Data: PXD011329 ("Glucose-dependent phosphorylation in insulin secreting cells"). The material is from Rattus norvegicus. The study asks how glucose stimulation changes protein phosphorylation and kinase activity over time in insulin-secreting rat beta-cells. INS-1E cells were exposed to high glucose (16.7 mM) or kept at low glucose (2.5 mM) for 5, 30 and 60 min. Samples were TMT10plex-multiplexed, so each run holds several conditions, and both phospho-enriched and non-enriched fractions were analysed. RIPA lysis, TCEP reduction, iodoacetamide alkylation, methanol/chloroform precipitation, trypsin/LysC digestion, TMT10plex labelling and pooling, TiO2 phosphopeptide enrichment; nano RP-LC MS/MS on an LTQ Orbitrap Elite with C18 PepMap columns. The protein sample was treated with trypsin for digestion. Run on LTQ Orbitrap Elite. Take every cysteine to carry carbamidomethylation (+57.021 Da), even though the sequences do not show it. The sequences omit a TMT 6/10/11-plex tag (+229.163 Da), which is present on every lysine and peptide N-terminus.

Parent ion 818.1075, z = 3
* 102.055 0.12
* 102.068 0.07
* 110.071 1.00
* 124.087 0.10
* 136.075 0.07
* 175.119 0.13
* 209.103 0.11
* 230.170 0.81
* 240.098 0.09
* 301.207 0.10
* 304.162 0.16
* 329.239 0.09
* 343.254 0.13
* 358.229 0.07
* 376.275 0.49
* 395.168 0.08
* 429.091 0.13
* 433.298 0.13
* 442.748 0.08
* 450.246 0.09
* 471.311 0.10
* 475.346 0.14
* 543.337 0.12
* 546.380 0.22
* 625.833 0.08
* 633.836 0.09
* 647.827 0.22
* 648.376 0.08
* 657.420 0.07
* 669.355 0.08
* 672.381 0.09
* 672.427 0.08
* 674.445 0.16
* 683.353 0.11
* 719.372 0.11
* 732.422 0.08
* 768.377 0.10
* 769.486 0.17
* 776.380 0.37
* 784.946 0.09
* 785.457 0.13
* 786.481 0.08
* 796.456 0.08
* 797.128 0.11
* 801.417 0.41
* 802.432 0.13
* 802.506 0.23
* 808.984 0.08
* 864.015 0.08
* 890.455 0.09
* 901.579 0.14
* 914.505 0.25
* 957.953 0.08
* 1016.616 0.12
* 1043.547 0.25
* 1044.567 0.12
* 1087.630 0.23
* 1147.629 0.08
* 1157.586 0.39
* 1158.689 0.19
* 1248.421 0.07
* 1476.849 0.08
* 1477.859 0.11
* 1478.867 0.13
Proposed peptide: ALEEEIENHAADVQQAVK
P(correct): 99%
Other contenders: n/a
Mods: only the fixed ones
Elemental formula: C100[13C]8H176N26[15N]2O36
Theoretical neutral mass: 2451.3011 Da
Error: -0.2 ppm
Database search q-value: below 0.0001
Source protein: Microtubule-actin cross-linking factor 1 (Macf1, D3ZHV2)
Position in protein: 3431-3448
Organism: Rattus norvegicus
Residues whose order the peaks leave open: L2-E3, A11-D12
Annotation: imm. H 110.071, cleaved tag 230.170, y1+ 376.275, b5+ 801.417, b8+ 1157.586, b12++ 776.380, b7+ 1043.547, b6+ 914.505, y8+ 1087.630, y5+ 802.506, y3+ 546.380, b9++ 647.827, y9+ 1158.689, y4+ 674.445, y6+ 901.579, y2+ 475.346, y5-NH3+ 785.457, imm. E 102.055, b3+ 543.337, b10++ 683.353, internal HA 209.103, b1+ 301.207, b4+ 672.381, internal HAAD 395.168, y10++ 648.376, y4-NH3+ 657.420